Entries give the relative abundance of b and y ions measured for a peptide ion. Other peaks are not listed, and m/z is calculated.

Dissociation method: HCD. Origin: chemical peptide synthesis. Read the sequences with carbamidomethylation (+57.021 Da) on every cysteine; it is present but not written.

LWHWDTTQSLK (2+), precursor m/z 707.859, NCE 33
1) 147.113=0.23 y1
2) 260.197=0.16 y2
3) 347.229=0.16 y3
4) 437.230=0.48 b3
5) 558.278=1.00 y9++
6) 651.317=0.08 y10++
7) 677.383=0.15 y6
8) 792.410=0.41 y7
9) 978.489=0.95 y8
10) 1115.548=0.39 y9

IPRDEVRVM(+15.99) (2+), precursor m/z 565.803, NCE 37
1) 166.053=0.46 y1
2) 211.144=0.03 b2
3) 265.122=0.13 y2
4) 367.245=0.10 b3
5) 421.223=0.03 y3
6) 433.746=1.00 b7++
7) 482.272=0.30 b4
8) 483.280=0.18 b8++
9) 509.261=0.17 y8++
10) 520.291=0.16 y4
11) 611.315=0.50 b5
12) 649.334=0.07 y5
13) 710.383=0.21 b6
14) 764.361=0.20 y6
15) 965.553=0.03 b8

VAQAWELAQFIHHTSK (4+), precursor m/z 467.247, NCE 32
1) 147.113=0.81 y1
2) 171.113=0.56 b2
3) 234.145=0.21 y2
4) 299.171=0.54 b3
5) 305.159=0.13 y5++
6) 335.193=0.30 y3
7) 370.208=0.52 b4
8) 435.235=0.39 y7++
9) 472.251=0.63 y4
10) 499.264=0.53 y8++
11) 534.783=1.00 y9++
12) 556.288=0.24 b5
13) 591.325=0.70 y10++
14) 609.310=0.84 y5
15) 655.846=0.25 y11++
16) 685.330=0.18 b6
17) 722.394=0.72 y6
18) 784.404=0.19 y13++
19) 869.452=0.67 b8
20) 869.463=0.67 y7

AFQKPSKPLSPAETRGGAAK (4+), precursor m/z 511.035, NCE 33
1) 147.113=0.31 y1
2) 219.113=0.29 b2
3) 319.842=0.11 y10+++
4) 330.693=0.48 y7++
5) 347.171=0.23 b3
6) 418.898=0.76 y13+++
7) 430.733=0.09 y9++
8) 461.597=0.10 y14+++
9) 479.259=0.96 y10++
10) 522.775=1.00 y11++
11) 522.958=0.53 y16+++
12) 565.656=0.39 y17+++
13) 565.977=0.22 b16+++
14) 579.317=0.39 y12++
15) 608.343=0.09 y18+++
16) 608.664=0.22 b18+++
17) 627.844=0.82 y13++
18) 632.343=0.20 b19+++
19) 659.351=0.09 b6
20) 691.377=0.06 b13++
21) 691.891=0.08 y14++
22) 735.407=0.07 y15++
23) 783.934=0.53 y16++
24) 787.446=0.12 b7
25) 789.421=0.07 y8
26) 860.458=0.08 y9
27) 957.511=0.23 y10
28) 1044.543=0.20 y11
29) 1254.680=0.08 y13

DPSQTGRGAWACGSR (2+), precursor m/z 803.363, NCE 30
1) 175.119=0.01 y1
2) 213.087=0.01 b2
3) 319.172=0.01 y3
4) 529.225=0.01 b5
5) 550.240=0.01 y5
6) 653.807=0.01 y12++
7) 697.323=0.01 y13++
8) 736.320=0.01 y6
9) 742.348=0.01 b7
10) 745.849=1.00 y14++
11) 864.378=0.01 y8
12) 1056.486=0.01 b10

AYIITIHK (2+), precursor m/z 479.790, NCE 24
1) 147.113=0.18 y1
2) 235.108=0.77 b2
3) 284.172=0.08 y2
4) 348.192=0.38 b3
5) 362.739=0.46 y6++
6) 444.271=0.33 y7++
7) 498.303=0.39 y4
8) 611.388=0.90 y5
9) 724.472=1.00 y6
10) 812.466=0.11 b7

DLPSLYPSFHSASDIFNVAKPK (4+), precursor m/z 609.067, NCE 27
1) 147.113=0.15 y1
2) 229.118=0.40 b2
3) 244.166=0.34 y2
4) 326.171=0.10 b3
5) 328.708=0.11 y6++
6) 402.242=0.17 y7++
7) 443.298=0.41 y4
8) 542.366=0.21 y5
9) 582.305=0.26 y16+++
10) 636.660=0.23 y17+++
11) 638.848=0.17 y12++
12) 656.409=0.43 y6
13) 701.836=0.37 b13++
14) 703.365=0.12 y19+++
15) 735.716=1.00 y20+++
16) 872.954=0.93 y16++
17) 954.486=0.27 y17++
18) 1011.028=0.13 y18++

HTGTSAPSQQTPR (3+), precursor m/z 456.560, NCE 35
1) 175.119=0.58 y1
2) 239.114=0.53 b2
3) 272.172=0.25 y2
4) 373.219=0.30 y3
5) 407.214=0.61 y7++
6) 484.215=0.22 b5
7) 501.278=0.80 y4
8) 555.252=1.00 b6
9) 629.337=0.59 y5
10) 716.369=0.96 y6
11) 813.421=0.48 y7

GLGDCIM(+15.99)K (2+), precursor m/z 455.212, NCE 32
1) 147.113=0.12 y1
2) 171.113=0.50 b2
3) 228.134=0.06 b3
4) 284.135=0.04 y4++
5) 294.148=0.47 y2
6) 341.649=0.02 y5++
7) 343.161=0.01 b4
8) 370.159=0.02 y6++
9) 407.232=0.14 y3
10) 426.701=0.02 y7++
11) 503.192=0.01 b5
12) 567.263=0.27 y4
13) 616.276=0.01 b6
14) 682.290=0.11 y5
15) 739.311=1.00 y6